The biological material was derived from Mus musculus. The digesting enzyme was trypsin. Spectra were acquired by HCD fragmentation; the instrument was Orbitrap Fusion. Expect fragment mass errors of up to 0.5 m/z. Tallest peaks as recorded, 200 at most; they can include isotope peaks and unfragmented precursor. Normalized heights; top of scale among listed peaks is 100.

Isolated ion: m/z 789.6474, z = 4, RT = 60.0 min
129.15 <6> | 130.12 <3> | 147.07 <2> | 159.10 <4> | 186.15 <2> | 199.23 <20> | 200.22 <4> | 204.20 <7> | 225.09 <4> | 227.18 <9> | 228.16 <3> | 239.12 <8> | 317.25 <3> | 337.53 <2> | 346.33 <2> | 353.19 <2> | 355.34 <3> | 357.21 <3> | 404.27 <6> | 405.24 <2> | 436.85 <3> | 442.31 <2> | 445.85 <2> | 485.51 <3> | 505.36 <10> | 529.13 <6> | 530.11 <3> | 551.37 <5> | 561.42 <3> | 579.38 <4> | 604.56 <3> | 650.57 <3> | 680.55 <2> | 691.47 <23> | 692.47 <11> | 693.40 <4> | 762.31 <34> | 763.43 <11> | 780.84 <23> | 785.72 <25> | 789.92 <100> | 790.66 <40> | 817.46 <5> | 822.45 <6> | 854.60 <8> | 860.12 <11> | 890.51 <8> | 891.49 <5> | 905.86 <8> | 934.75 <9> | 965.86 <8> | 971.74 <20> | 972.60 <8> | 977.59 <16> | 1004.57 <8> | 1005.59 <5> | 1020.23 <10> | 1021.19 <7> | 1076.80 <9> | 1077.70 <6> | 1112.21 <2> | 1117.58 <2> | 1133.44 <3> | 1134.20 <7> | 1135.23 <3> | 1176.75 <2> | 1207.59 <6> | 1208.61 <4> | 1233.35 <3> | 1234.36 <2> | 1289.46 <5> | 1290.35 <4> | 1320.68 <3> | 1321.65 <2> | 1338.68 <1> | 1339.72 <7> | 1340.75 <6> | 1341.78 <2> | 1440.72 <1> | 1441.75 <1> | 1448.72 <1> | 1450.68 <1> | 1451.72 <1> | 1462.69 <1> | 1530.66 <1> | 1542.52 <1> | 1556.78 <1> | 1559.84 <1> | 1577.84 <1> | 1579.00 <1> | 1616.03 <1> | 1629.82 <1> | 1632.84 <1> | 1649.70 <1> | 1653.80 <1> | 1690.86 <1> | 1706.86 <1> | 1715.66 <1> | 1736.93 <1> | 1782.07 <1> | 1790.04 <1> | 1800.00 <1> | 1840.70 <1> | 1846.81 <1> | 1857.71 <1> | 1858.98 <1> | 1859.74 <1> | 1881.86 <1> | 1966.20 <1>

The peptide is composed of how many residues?
Peptide length = 28 residues.

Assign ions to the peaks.
147.07: y1 | 204.20: y2 | 317.25: y3 | 404.27: y4 | 505.36: y5 | 691.47: y6 | 346.33: y6²⁺ | 762.31: y7 | 890.51: y8 | 445.85: y8²⁺ | 1004.57: y9 | 1117.58: y10 | 854.60: y15²⁺ | 650.57: y17³⁺ | 1289.46: y23²⁺ | 860.12: y23³⁺ | 905.86: y24³⁺ | 934.75: y25³⁺ | 977.59: y26³⁺ | 227.18: b2 | 355.34: b3 | 442.31: b4 | 579.38: b5 | 1207.59: b11 | 604.56: b11²⁺ | 1320.68: b12 | 1577.84: b14 | 1020.23: b18²⁺ | 680.55: b18³⁺ | 1076.80: b19²⁺ | 1133.44: b20²⁺ | 1233.35: b22²⁺ | 822.45: b22³⁺ | 129.15: y1-H2O | 186.15: y2-H2O | 561.42: b5-H2O | 199.23: a2 | 551.37: a5 | 159.10: Imm-W | 405.24: y4+i | 692.47: y6+i | 763.43: y7+i | 891.49: y8+i | 1005.59: y9+i | 1208.61: b11+i | 1321.65: b12+i | 1579.00: b14+i

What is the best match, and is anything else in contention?
LIQSHPESAEDLKEKCTELNQAWTSLGK - almost certain, 99%

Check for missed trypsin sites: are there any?
missed=2; after K13 and K15.

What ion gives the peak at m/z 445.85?
The ion at m/z 445.85 is y8²⁺, corresponding to the last 8 residues (QAWTSLGK), charge 2+.